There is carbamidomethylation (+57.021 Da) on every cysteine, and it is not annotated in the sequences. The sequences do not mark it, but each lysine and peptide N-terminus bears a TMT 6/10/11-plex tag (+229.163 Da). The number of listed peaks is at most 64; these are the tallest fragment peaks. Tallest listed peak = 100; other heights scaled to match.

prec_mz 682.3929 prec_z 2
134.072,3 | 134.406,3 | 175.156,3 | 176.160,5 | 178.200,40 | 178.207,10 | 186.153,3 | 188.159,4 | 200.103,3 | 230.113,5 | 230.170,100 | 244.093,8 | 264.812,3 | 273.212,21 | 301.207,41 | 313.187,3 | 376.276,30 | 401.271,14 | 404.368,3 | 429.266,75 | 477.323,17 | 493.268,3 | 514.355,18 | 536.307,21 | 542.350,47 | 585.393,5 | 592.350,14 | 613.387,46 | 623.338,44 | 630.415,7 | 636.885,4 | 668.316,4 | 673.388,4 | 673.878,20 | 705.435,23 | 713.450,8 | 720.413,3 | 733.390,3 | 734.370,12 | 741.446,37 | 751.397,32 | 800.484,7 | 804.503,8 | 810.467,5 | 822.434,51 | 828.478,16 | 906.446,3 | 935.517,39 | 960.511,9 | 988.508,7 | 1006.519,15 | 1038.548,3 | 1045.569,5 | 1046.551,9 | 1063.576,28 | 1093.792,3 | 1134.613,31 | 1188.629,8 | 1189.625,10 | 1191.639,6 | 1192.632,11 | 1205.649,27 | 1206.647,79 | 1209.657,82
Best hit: AQLAQSCK (prob. 0.99)
Monoisotopic mass: 1362.7695 Da
Explained intensity: 63%
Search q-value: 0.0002
Source protein: N-acetylglutamate synthase, mitochondrial (Nags, Q8R4H7)
Location: 187-194
Organism: Mus musculus
Observed mass: 1362.771 Da
Ion assignments: 376.28 [y1], 536.31 [y2], 623.34 [y3], 751.40 [y4], 822.43 [y5], 935.52 [y6], 1063.58 [y7], 301.21 [b1], 429.27 [b2], 542.35 [b3], 613.39 [b4], 741.45 [b5], 828.48 [b6], 988.51 [b7], 733.39 [y4-H2O], 734.37 [y4-NH3], 1045.57 [y7-H2O], 1046.55 [y7-NH3], 810.47 [b6-H2O], 273.21 [a1], 401.27 [a2], 514.36 [a3], 585.39 [a4], 713.45 [a5], 800.48 [a6], 960.51 [a7], 673.39 [parent-H2O²⁺], 673.88 [parent-NH3²⁺], 200.10 [int(AQ)], 313.19 [int(QLA)], 230.17 [tag ion]

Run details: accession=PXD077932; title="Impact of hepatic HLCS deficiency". The sample was taken from Mus musculus. Sample conditions: run type: fraction series; material: liver; genotype: Hlcs floxed; time: 24 h fasted; tmt mix: eGFP-injected control and iCre-injected Hlcs liver knockout; fraction: 6. Digestion: trypsin. Data were collected with HCD fragmentation on Orbitrap Fusion Lumos.